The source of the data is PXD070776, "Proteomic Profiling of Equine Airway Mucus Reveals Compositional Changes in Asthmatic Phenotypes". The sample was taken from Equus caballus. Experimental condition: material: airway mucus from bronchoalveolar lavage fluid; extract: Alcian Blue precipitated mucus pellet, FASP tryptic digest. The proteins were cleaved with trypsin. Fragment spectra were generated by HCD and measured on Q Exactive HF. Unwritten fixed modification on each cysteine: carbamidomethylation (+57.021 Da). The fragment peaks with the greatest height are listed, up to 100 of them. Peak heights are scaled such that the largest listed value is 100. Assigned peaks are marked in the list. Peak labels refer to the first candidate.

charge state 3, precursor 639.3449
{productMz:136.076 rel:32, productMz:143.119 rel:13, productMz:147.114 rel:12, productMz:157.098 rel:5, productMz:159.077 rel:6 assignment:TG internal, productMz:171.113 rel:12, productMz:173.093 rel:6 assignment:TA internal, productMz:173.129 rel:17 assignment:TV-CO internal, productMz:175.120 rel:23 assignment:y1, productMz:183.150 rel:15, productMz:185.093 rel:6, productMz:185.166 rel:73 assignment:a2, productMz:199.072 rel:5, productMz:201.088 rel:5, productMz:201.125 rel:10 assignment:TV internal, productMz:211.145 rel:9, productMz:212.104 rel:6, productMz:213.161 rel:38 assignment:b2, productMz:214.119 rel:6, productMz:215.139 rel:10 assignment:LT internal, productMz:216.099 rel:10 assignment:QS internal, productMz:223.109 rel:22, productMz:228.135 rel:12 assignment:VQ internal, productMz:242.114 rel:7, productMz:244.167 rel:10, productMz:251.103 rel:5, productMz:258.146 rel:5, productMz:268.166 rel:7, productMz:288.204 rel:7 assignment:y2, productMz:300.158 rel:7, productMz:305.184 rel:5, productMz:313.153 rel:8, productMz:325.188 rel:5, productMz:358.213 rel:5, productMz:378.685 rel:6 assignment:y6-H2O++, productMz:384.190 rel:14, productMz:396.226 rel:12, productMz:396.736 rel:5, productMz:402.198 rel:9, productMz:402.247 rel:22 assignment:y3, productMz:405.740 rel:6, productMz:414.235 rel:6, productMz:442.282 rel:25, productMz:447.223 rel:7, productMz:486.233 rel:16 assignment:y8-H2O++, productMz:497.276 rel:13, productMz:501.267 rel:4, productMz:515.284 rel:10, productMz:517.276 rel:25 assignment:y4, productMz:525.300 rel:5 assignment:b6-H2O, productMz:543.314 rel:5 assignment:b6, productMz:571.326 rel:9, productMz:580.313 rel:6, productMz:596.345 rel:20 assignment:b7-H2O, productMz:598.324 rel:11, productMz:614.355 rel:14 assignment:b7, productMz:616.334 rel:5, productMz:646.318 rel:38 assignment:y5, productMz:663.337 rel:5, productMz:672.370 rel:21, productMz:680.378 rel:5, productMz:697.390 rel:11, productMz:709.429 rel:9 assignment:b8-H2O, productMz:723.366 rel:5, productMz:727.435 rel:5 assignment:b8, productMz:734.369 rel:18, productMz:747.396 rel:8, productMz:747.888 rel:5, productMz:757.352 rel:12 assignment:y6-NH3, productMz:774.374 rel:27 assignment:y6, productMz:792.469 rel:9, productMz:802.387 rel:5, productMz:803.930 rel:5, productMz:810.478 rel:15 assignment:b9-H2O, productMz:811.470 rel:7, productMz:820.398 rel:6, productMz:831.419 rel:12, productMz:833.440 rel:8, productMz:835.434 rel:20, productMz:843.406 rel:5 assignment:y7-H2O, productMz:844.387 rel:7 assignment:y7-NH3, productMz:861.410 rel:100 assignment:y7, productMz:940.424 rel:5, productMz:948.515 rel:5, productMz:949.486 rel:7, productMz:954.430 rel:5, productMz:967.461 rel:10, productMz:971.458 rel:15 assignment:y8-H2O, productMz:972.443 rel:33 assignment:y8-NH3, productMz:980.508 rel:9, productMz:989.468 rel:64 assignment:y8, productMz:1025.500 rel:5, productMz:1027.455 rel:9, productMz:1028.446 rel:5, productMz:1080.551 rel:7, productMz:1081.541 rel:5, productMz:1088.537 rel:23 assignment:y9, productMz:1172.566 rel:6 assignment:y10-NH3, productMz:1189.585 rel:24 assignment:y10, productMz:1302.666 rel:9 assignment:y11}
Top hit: VLTGTAALTVQSQEDNLR (prob. 0.99)
PTMs: none
Molecular formula: C80H138N24O30
Mass error: +6.2 ppm
Explained intensity: 55%
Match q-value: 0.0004
From protein: Leukotriene A(4) hydrolase (LTA4H, A0A9L0S6L5)
Residues: 156-173
Neutral mass: 1915.013 Da